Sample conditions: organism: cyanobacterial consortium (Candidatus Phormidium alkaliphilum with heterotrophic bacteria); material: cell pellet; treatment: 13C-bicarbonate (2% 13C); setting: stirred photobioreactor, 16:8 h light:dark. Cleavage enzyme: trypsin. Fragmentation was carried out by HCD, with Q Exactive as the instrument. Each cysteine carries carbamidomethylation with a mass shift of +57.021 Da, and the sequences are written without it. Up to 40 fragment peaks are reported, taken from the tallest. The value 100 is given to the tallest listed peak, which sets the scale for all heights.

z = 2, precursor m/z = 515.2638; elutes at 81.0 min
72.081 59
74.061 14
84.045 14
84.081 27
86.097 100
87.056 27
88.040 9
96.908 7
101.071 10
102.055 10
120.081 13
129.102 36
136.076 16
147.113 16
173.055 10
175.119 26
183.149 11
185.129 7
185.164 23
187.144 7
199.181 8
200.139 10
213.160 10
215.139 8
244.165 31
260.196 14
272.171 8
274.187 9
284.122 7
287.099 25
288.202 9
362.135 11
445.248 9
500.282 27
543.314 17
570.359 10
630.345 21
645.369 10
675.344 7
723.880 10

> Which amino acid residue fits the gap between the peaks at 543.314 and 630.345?
Observed difference: 87.031. Matching residue: serine (S). Residue mass: 87.032.

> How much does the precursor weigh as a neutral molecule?
That works out to 1028.513 Da: (m/z − 1.00728) × 2.

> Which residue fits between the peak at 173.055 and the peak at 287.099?
The difference is 114.044, which corresponds to asparagine (N), residue mass 114.043.

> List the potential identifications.
DGNISPADIK (0.99)

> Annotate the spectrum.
{"86.097": "imm L/I", "129.102": "y1-H2O", "87.056": "imm N", "84.081": "imm K-NH3", "287.099": "b3", "630.345": "y6", "543.314": "y5", "147.113": "y1", "260.196": "y2", "173.055": "b2", "88.040": "a1", "284.122": "int(PAD)"}

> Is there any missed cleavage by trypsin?
Missed sites: 0.

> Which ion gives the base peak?
The ion observed at m/z 86.097 is imm L/I. It represents the immonium ion of leucine or isoleucine.

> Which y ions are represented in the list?
y1, y2, y5 and y6.